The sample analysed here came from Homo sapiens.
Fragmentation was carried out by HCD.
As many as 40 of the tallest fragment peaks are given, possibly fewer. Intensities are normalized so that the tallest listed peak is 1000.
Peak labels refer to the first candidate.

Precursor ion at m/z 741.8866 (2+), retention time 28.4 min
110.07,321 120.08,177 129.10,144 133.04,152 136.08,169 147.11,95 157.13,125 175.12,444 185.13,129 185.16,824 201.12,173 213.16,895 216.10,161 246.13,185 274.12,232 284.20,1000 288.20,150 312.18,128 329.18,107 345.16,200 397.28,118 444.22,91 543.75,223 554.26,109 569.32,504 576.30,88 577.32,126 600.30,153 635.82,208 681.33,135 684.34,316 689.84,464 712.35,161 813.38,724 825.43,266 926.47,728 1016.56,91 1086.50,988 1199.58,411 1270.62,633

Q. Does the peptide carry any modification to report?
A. Yes. To report: carbamidomethylation on C5.

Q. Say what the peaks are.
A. imm(H) 110.07 | imm(C(cam)) 133.04 | IA-CO internal 157.13 | y1 175.12 | IA internal 185.13 | a2 185.16 | SI internal 201.12 | b2 213.16 | LC[+57.0215]-CO internal 246.13 | LC[+57.0215] internal 274.12 | b3 284.20 | y2 312.18 | ALC[+57.0215] internal 345.16 | b4 397.28 | y9^2 543.75 | y5 569.32 | y10^2 600.30 | y11^2 635.82 | y6 684.34 | y7 813.38 | y8 926.47 | y9 1086.50 | y10 1199.58 | y11 1270.62

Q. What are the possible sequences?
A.
- VIALC[+57.0215]IEDGSIHR - probable, 90%